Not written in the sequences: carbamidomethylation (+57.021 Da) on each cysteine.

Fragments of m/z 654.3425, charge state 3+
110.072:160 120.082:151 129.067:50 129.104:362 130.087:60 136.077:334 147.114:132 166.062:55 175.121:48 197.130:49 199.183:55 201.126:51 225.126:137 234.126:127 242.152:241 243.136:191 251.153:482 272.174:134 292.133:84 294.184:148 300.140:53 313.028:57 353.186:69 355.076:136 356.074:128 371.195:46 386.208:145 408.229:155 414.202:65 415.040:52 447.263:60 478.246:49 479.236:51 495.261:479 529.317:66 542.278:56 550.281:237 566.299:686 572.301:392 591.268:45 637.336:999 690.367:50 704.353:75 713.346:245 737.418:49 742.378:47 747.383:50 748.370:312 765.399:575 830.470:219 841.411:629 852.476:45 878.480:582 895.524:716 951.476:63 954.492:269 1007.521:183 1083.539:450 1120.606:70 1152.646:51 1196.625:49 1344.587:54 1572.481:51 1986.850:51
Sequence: IHPMAYQLQ[Deamidated]LQAASNFK
Match probability: 99%
Modifications: deamidation on Q9 | Mass error: +9.2 ppm | Taxon: Homo sapiens | Residues whose order the peaks leave open: I1-H2, P3-A5
Labelled peaks:
m/z 637.34: y6
m/z 566.30: y5
m/z 841.41: b7
m/z 878.48: y8
m/z 765.40: y7
m/z 251.15: b2
m/z 495.26: y4
m/z 1083.54: b9
m/z 129.10: y1-H2O
m/z 136.08: immonium Y
m/z 748.37: y7-NH3
m/z 954.49: b8
m/z 713.35: b6
m/z 242.15: int QL
m/z 550.28: b5
m/z 243.14: int LQ[Deamidated]
m/z 1007.52: y9
m/z 110.07: immonium H
m/z 408.23: y3
m/z 120.08: immonium F
m/z 294.18: y2
m/z 147.11: y1
m/z 292.13: int YQ
m/z 704.35: int PMAYQL
m/z 1120.61: y10
m/z 130.09: y1-NH3
m/z 542.28: b9++
m/z 300.14: int PMA
m/z 747.38: y7-H2O
m/z 1196.63: b10
m/z 371.20: int QLQ[Deamidated]
m/z 591.27: int PMAYQ

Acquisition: This sample is of Homo sapiens origin. Protein cleavage by trypsin. MS/MS fragmentation: HCD.